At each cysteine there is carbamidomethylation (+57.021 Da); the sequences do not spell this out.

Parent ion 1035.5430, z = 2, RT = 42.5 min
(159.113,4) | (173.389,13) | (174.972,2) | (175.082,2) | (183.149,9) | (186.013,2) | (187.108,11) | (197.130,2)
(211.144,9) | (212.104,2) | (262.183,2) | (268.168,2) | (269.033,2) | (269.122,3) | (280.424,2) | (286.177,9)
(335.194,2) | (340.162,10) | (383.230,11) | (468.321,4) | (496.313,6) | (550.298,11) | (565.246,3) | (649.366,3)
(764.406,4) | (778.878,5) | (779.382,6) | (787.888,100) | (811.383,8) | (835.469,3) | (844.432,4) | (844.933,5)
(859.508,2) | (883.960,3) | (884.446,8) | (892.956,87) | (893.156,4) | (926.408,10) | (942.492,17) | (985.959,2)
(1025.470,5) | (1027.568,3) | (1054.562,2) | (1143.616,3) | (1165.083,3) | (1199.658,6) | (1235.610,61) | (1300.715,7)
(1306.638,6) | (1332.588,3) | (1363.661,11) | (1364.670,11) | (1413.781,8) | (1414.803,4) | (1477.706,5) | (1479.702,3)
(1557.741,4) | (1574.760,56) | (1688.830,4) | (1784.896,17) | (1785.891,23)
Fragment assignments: {"a2": 159.113, "int. PL-28": 183.149, "b2": 187.108, "int. VP": 197.130, "int. PL": 211.144, "int. PN": 212.104, "b3-18": 268.168, "int. PNG": 269.122, "b3": 286.177, "y3": 335.194, "int. PNGA": 340.162, "b4": 383.230, "a5": 468.321, "b5": 496.313, "int. PLPNGA": 550.298, "y5": 565.246, "y15-18^2": 778.878, "y15-17^2": 779.382, "y15^2": 787.888, "y7": 811.383, "b9": 835.469, "y16^2": 844.432, "y16^2+i": 844.933, "y17-18^2": 883.960, "y17-17^2": 884.446, "y17^2": 892.956, "y8": 926.408, "y18^2": 942.492, "y9": 1025.470, "y11": 1235.610, "y12": 1306.638, "y13": 1363.661, "y13+i": 1364.670, "y14": 1477.706, "y15-17": 1557.741, "y15": 1574.760, "y17": 1784.896, "y17+i": 1785.891}
Proposed peptides:
- SVVPLPNGAPLVDFVDDSTK - very strong
Mods: none | Mass error: +1.6 ppm | Matched intensity: 86% | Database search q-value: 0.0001 | Protein's organism: Ferrimicrobium acidiphilum | Residues the ladder does not order: S1-V2, P10-L11, F14-V15, S18-K20

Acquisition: The sample was taken from Ferrimicrobium acidiphilum DSM 19497. The study asks which respiratory proteins let the acidophilic actinobacterium Ferrimicrobium acidiphilum oxidise extracellular ferrous iron, combining in situ absorbance kinetics on intact cells with genomic and proteomic analysis. For the proteome, a single cell pellet was digested and fractionated offline into 12 fractions, each analysed by LC-MS/MS. Conditions of this sample: run type: fraction series; strain: DSM 19497; material: cells; fraction: basic reverse phase fraction 11. The digesting enzyme was trypsin. Fragmentation: HCD; instrument: Orbitrap Fusion.